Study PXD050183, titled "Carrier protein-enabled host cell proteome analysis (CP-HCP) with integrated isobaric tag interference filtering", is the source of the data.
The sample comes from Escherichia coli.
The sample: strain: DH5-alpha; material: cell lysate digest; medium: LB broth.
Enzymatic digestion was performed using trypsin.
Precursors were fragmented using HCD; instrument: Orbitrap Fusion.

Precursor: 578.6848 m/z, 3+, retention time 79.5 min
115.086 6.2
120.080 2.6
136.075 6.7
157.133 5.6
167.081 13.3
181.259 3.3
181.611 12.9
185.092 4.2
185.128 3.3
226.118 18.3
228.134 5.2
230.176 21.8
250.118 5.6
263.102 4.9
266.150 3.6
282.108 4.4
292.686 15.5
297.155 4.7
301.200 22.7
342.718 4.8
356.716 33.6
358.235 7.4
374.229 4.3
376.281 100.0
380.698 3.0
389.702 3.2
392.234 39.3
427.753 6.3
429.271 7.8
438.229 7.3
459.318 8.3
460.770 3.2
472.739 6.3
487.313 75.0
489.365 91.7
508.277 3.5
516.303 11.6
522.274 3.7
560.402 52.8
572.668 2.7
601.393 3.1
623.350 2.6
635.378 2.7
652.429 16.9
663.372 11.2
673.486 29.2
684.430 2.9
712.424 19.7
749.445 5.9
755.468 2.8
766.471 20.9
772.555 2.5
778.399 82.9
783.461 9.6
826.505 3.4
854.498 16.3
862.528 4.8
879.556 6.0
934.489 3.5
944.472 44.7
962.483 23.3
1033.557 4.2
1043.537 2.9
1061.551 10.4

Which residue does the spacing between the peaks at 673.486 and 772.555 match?
With a residue mass of 99.068, valine (V) matches the gap of 99.069.

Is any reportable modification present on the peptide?
Yes (a TMT 6/10/11-plex tag on the N-terminus and a TMT 6/10/11-plex tag on K12).

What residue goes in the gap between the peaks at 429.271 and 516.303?
The distance between the peaks is 87.032, which fits the residue mass of serine (S), 87.032.

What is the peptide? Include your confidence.
#1 [+229.1629]-QASFDPSVLAIK[+229.1629]	near certain, 99%

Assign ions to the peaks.
376.281 y1, 489.365 y2, 560.402 y3, 673.486 y4, 772.555 y5, 358.235 b1, 429.271 b2, 516.303 b3, 663.372 b4, 778.399 b5, 962.483 b7, 1061.551 b8, 944.472 b7-H2O, 1043.537 b8-H2O, 635.378 a4, 934.489 a7, 1033.557 a8, 120.080 immonium F

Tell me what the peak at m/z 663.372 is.
mz=663.372; ion=b4; description=the first 4 residues (QASF), charge 1+